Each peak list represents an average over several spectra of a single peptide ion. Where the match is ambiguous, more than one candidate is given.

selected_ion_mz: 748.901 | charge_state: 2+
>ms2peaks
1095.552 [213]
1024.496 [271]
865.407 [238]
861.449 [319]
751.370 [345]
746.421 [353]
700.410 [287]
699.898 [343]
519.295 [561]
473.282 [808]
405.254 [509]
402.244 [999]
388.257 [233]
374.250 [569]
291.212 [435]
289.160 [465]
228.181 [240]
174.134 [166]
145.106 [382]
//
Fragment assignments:
whole tag 145.106
a1 174.134
b2 289.160
y1 291.212
a3 374.250
b3 402.244
y2 405.254
b4 473.282
y3 519.295
y5 746.421
b6 751.370
y6 861.449
b7 865.407
y7 1024.496
y8 1095.552
Proposed peptides:
  (itraq4)-GSLAYDNINNK(itraq4) | very strong, 99%
Formula: C59[13C]6H105N17[15N]2O21; Share of listed intensity explained: 86%; Backbone bonds with an ion: 9 of 10; Order not shown by the fragments: G1-S2

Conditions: This one is from Plasmodium falciparum. Fragmentation technique: HCD.